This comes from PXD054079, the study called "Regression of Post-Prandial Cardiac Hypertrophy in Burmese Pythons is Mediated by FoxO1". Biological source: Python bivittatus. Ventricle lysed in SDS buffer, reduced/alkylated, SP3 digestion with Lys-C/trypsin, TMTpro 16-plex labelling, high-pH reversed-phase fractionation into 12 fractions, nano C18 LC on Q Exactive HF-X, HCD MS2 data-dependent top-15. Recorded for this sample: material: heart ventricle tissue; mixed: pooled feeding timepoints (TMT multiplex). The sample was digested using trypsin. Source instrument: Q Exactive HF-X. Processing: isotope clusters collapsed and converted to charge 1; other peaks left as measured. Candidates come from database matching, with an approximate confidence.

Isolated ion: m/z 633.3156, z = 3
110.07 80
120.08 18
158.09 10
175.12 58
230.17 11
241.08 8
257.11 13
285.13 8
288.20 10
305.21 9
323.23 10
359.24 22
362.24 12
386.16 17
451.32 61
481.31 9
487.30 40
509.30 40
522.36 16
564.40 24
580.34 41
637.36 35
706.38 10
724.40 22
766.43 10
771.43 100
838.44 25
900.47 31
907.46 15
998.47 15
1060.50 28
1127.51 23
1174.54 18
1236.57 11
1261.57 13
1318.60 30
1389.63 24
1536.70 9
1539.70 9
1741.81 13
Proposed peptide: (tmtpro)-GFAGSNC(cam)EHFQALR (confidence 0.99)
Modifications: a TMTpro tag on the N-terminus and carbamidomethylation on C7; Explained intensity: 78%; Bonds covered: 12 of 13; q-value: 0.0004; Protein: Basement membrane-specific heparan sulfate proteoglycan core protein (HSPG2, A0A9F5JAX4); Order taken from the database: H9-F10
Marked peaks:
H immonium	110.07
F immonium	120.08
y1-NH3	158.09
y1	175.12
HF internal	285.13
y2	288.20
tag ion	305.21
y3	359.24
b1	362.24
a2	481.31
y4	487.30
b2	509.30
b3	580.34
b4	637.36
b5-H2O	706.38
b5	724.40
y6	771.43
b6	838.44
y7	900.47
b7	998.47
y8	1060.50
b8	1127.51
y9	1174.54
y10	1261.57
y11	1318.60
y12	1389.63
y13	1536.70
b11	1539.70